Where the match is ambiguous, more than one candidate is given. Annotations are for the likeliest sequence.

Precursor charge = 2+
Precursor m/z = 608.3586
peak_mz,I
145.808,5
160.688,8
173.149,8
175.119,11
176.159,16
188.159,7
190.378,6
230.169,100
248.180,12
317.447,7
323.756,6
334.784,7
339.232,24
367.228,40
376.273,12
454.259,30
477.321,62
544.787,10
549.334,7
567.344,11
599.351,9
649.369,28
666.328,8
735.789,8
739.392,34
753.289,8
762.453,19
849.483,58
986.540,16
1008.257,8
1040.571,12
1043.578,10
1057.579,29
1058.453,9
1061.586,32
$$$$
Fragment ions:
- 376.273: y1 +K[+229.1629]
- 477.321: y2 +T
- 649.369: y4 +GD
- 762.453: y5 +I
- 849.483: y6 +S
- 367.228: b1 +[+229.1629]-H
- 454.259: b2 +S
- 567.344: b3 +I
- 739.392: b5 +GD
- 549.334: b3-H2O
- 339.232: a1
- 599.351: parent-H2O++
- 230.169: cleaved tag
Top candidate: [+229.1629]-HSIGDTK[+229.1629]
Estimated confidence: 0.98
Other candidates: none in contention
Molecular formula: C47[13C]8H92N12[15N]2O16 | Calculated mass: 1214.7025 Da | Mass error: +0.1 ppm | Bonds covered: 5 of 6 | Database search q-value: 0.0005 | Observed mass: 1214.703 Da | Stretches of unproven order: G4-D5

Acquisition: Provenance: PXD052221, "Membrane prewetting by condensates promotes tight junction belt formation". Sample organism: Canis lupus familiaris. Peptides were produced with trypsin as the protease. Data acquired on Orbitrap Fusion Lumos.